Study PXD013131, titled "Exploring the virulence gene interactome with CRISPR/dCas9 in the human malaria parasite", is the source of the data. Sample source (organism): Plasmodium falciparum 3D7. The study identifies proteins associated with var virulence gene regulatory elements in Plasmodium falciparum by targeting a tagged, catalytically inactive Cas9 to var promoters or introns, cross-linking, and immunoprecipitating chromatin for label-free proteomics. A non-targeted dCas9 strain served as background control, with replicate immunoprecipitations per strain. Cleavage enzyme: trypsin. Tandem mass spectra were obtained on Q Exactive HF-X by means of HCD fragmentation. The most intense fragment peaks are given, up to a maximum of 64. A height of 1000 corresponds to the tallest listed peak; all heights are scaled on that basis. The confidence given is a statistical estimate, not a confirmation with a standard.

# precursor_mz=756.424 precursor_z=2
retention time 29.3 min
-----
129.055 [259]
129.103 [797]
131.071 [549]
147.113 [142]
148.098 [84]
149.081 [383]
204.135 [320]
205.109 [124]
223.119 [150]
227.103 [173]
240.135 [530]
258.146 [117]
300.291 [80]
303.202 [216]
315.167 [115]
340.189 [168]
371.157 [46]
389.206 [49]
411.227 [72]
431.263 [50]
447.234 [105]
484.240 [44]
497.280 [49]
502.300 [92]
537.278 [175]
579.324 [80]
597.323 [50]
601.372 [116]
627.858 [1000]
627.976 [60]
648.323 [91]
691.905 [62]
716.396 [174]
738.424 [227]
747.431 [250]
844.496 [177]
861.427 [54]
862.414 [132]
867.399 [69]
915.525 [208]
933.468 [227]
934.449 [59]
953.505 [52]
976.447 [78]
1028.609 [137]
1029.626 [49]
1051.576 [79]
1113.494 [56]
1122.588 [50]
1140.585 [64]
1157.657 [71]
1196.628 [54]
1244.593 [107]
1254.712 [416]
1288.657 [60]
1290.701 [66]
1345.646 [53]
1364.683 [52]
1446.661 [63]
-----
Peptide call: EKPELAKDVAQVGK (secure, 99%)
Modified residues: none
Molecular formula: C66H114N18O22
Share of listed intensity explained: 60%
Cleavages seen: 13 of 13
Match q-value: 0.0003
Source protein: High mobility group protein B2 (PF3D7_0817900, Q8IB14)
Neutral mass: 1510.833 Da
Peaks accounted for:
627.858,y12^2
129.103,y1-H2O
240.135,b2-H2O
1254.712,y12
204.135,y2
747.431,precursor-H2O^2
303.202,y3
915.525,y9
844.496,y8
716.396,y7
227.103,int. PE
340.189,int. PEL
147.113,y1
1028.609,y10
258.146,b2
601.372,y6
315.167,int. AKD
502.300,y5
579.324,y11^2
411.227,int. PELA
1157.657,y11
1290.701,b12-H2O
691.905,y13^2
431.263,y4
597.323,b5
484.240,b4